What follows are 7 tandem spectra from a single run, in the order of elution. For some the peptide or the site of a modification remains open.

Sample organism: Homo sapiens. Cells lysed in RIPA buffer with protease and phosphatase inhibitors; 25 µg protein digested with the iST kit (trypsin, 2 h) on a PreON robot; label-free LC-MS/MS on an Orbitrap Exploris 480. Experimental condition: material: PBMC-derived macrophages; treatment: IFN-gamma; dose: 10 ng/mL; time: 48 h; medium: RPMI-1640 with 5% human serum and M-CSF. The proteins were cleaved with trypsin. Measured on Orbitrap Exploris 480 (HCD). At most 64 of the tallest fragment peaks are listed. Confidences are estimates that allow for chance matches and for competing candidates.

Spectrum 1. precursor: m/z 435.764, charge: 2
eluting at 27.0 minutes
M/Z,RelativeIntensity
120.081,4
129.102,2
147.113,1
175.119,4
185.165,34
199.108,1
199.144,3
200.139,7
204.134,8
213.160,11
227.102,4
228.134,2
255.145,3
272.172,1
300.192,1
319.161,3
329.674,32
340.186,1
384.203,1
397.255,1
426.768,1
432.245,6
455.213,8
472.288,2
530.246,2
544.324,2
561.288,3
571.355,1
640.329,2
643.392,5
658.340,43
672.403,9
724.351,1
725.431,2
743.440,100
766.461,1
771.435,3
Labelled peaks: 200.139 [a2], 643.392 [y5], 120.081 [imm F], 544.324 [y4], 228.134 [b2], 129.102 [y1-H2O], 397.255 [y3], 147.113 [y1]
Matches: {"NLVFHLK": 0.90}
Mods: none
Calculated monoisotopic mass: 869.5123 Da

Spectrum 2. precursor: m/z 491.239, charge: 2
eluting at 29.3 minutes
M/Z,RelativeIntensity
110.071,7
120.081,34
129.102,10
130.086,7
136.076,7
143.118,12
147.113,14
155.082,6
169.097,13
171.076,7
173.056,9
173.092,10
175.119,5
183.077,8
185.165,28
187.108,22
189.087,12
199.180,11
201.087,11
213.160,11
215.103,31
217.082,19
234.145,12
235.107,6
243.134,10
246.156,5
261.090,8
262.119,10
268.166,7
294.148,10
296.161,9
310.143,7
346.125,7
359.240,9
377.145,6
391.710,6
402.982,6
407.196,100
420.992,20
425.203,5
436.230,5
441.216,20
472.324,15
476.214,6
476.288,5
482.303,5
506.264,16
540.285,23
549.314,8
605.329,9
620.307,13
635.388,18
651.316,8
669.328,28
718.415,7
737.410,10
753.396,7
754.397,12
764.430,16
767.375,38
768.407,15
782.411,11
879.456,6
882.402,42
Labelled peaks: 767.375 [y6], 120.081 [imm F], 215.103 [b2], 187.108 [a2], 147.113 [y1], 129.102 [y1-H2O], 130.086 [y1-NH3]
Matches: {"DVMVENFK": 0.70}
Likely co-fragmented peptide: EAIEVFM(ox)K/2 at m/z 491.75, with 201.087 [b2], 294.148 [y2], 441.216 [y3], 540.285 [y4], 669.328 [y5], 782.411 [y6]

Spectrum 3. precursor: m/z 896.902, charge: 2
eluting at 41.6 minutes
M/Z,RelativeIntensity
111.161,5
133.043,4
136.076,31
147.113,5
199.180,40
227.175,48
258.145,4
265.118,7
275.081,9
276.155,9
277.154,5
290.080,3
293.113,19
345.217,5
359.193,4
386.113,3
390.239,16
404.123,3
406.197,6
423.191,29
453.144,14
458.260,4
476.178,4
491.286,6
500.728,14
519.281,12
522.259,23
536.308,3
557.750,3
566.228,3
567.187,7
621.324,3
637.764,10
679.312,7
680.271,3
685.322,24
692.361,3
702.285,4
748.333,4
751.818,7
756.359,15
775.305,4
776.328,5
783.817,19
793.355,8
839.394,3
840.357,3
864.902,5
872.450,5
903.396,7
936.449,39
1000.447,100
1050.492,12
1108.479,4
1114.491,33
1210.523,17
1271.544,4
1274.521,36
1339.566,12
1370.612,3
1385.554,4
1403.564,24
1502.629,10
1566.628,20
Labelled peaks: 1000.447 [y8], 227.175 [b2], 199.180 [a2], 936.449 [y8-CH4SO], 1274.521 [y10], 1114.491 [y9], 136.076 [imm Y], 423.191 [y3], 685.322 [y5], 1403.564 [y11], 522.259 [y4], 1566.628 [y12], 293.113 [internal YE], 783.817 [y12²⁺], 1210.523 [y10-CH4SO], 390.239 [b3], 756.359 [y6], 500.728 [y8²⁺], 453.144 [internal YEC(cam)], 1050.492 [y9-CH4SO], 1339.566 [y11-CH4SO], 519.281 [b4], 1502.629 [y12-CH4SO], 637.764 [y10²⁺], 275.081 [internal C(cam)N], 276.155 [y2], 793.355 [b6], 265.118 [internal YE-CO], 679.312 [b5], 567.187 [internal YEC(cam)N], 903.396 [y7], 751.818 [y12-CH4SO²⁺], 491.286 [a4], 406.197 [internal LYE], 864.902 [precursor-CH4SO²⁺], 776.328 [b6-NH3], 277.154 [internal LY], 147.113 [y1], 775.305 [y12-NH3²⁺], 359.193 [y3-CH4SO], 1271.544 [b10], 1108.479 [b9], 458.260 [y4-CH4SO], 133.043 [imm C(cam)], 702.285 [y11²⁺], 1385.554 [y11-H2O], 258.145 [y2-H2O], 621.324 [y5-CH4SO], 290.080 [internal EC(cam)], 566.228 [internal LYEC(cam)], 404.123 [internal EC(cam)N], 1370.612 [b11], 840.357 [y13²⁺], 839.394 [y7-CH4SO], 692.361 [y6-CH4SO], 386.113 [internal EC(cam)N-H2O], 557.750 [y9²⁺]
Matches: {"LLYEC(cam)NPM(ox)AYVM(ox)EK": 0.99}
Mods: carbamidomethylation on C5, oxidation on M8 and oxidation on M12
Calculated monoisotopic mass: 1791.7882 Da

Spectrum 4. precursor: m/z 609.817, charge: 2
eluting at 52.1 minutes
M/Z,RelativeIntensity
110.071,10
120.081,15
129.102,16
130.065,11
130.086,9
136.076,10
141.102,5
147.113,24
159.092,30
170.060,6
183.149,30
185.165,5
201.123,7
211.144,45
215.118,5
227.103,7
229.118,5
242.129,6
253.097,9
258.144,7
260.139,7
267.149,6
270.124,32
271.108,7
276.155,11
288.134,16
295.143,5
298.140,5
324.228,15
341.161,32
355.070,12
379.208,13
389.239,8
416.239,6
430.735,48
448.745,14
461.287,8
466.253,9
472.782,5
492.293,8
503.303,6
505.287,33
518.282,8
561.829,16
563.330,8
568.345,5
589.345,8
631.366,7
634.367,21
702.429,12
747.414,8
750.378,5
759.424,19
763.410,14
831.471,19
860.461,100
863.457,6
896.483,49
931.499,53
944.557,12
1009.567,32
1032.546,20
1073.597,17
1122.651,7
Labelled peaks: 860.461 [y8], 931.499 [y9], 430.735 [y8²⁺], 341.161 [b3-H2O], 270.124 [b2-H2O], 159.092 [imm W], 634.367 [y6], 1032.546 [y10], 288.134 [b2], 120.081 [imm F], 763.410 [y7], 379.208 [y3], 466.253 [y9²⁺], 563.330 [y5], 492.293 [y4], 260.139 [a2], 227.103 [internal PE], 298.140 [internal APE]
Matches: {"WTAPEAALFGR": 0.99}
Mods: none
Calculated monoisotopic mass: 1217.6193 Da

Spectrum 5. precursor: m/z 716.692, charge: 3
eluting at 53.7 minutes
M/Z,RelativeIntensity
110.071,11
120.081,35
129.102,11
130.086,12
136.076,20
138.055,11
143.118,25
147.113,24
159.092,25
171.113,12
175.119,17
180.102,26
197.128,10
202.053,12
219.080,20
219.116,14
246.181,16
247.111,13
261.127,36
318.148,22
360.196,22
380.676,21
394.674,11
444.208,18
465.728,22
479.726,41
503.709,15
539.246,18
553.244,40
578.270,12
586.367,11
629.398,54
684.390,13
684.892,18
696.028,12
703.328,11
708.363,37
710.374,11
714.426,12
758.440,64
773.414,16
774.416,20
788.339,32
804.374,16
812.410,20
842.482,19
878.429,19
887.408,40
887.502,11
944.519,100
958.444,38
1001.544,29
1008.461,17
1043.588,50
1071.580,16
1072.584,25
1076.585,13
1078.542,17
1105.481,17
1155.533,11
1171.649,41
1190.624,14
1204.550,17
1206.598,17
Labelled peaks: 944.519 [y8], 758.440 [y7], 629.398 [y6], 1043.588 [y9], 479.726 [b9²⁺], 553.244 [b10²⁺], 887.408 [b8], 958.444 [b9], 788.339 [b7], 159.092 [imm W], 143.118 [internal VA-CO], 147.113 [y1], 318.148 [internal VAM(ox)], 136.076 [imm Y], 219.080 [internal AM(ox)], 444.208 [b8²⁺], 1105.481 [b10], 1204.550 [b11], 246.181 [y2], 1190.624 [y10], 219.116 [internal M(ox)V-CO], 247.111 [internal M(ox)V], 130.086 [y1-NH3], 171.113 [internal VA], 110.071 [imm H], 129.102 [y1-H2O], 394.674 [b7²⁺], 197.128 [internal PV]
Matches: {"YM(ox)HSGPVVAM(ox)VWEGLNVVK": 0.99}
Mods: oxidation on M2 and oxidation on M10
Calculated monoisotopic mass: 2147.0544 Da

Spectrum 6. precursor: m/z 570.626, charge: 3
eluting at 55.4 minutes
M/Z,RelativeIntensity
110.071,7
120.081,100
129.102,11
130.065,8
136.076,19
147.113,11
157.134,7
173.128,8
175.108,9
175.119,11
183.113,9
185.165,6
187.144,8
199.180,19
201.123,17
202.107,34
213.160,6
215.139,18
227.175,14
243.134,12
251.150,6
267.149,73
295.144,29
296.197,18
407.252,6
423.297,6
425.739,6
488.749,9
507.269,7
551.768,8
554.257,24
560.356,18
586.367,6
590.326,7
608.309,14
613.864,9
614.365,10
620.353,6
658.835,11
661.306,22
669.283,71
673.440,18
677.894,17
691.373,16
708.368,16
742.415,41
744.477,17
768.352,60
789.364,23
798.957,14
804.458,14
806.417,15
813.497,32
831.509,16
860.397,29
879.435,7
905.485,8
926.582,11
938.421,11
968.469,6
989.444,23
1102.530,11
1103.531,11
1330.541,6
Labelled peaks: 120.081 [imm F], 267.149 [a2], 860.397 [y7], 295.144 [b2], 789.364 [y6], 989.444 [y8], 661.306 [y5], 136.076 [imm Y], 708.368 [y12²⁺], 608.309 [y10²⁺], 175.119 [y1], 1103.531 [y9 isotope], 1102.530 [y9], 658.835 [y11²⁺], 551.768 [y9²⁺], 110.071 [imm H]
Matches: {"FFVTLLEAQADYHR": 0.99}
Mods: none
Calculated monoisotopic mass: 1708.8573 Da
Likely co-fragmented peptide: LHPVILASIVDSYER/3 at m/z 571.32, with 251.150 [b2], 554.257 [y4], 560.356 [b5], 669.283 [y5], 673.440 [b6], 744.477 [b7], 768.352 [y6], 831.509 [b8], 968.469 [y8]

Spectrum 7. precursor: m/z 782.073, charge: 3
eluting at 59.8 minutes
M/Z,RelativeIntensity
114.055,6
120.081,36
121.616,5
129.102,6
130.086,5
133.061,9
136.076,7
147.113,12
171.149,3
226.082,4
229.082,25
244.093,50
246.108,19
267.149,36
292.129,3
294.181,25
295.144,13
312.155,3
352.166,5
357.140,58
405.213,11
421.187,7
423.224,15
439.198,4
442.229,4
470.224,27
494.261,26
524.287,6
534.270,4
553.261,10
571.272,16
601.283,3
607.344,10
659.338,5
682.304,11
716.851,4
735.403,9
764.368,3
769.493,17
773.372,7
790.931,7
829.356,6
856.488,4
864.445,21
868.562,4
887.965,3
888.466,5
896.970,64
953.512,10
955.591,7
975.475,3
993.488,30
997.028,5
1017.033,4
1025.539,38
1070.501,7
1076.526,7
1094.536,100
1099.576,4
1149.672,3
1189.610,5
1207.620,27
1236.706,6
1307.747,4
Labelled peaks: 896.970 [y17²⁺], 1025.539 [y20²⁺], 120.081 [imm F], 267.149 [a2], 769.493 [y7], 295.144 [b2], 405.213 [internal FGSL], 953.512 [y18²⁺], 790.931 [y15²⁺], 955.591 [y9], 421.187 [b4-H2O], 1236.706 [y12], 352.166 [b3], 997.028 [y19²⁺], 888.466 [y17-H2O²⁺ isotope], 439.198 [b4], 1307.747 [y13], 868.562 [y8], 1017.033 [y20-NH3²⁺], 534.270 [b5-H2O], 1149.672 [y11], 764.368 [b7], 887.965 [y17-H2O²⁺], 292.129 [internal FGS]
Matches: {"FFGSLPDSWASGHSVPVVTVVR": 0.99}
Mods: none
Calculated monoisotopic mass: 2343.2012 Da